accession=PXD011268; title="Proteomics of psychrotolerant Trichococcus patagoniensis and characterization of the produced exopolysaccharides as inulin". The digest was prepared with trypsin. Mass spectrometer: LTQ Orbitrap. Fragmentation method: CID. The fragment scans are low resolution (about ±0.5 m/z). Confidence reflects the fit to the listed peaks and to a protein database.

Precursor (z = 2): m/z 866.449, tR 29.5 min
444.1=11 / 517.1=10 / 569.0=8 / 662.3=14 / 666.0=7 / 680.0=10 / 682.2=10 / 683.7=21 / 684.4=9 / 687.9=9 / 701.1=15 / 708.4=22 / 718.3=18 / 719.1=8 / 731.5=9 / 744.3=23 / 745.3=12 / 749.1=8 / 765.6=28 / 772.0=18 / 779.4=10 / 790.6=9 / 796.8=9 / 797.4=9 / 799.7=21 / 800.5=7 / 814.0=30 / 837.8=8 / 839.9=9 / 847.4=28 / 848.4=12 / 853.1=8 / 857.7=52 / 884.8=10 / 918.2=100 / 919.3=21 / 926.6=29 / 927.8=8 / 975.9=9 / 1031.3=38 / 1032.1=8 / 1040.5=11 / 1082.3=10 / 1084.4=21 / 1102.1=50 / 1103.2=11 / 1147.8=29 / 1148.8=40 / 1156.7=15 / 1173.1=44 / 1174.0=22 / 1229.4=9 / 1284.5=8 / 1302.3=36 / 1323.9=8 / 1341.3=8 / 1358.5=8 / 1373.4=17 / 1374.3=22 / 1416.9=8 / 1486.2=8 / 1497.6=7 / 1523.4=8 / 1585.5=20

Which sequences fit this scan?
NSDIEAAIAEQSEKVK, 0.99

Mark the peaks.
b7 701.1
y13++ 708.4
y6 718.3
y6 M+1 719.1
y14++ 765.6
b8 814.0
y7 847.4
y7 M+1 848.4
y8 918.2
y8 M+1 919.3
y9 1031.3
y10-H2O 1084.4
y10 1102.1
y10 M+1 1103.2
b12 1229.4
y12-H2O 1284.5
y12 1302.3
b13-NH3 1341.3
b13 1358.5
b15 1585.5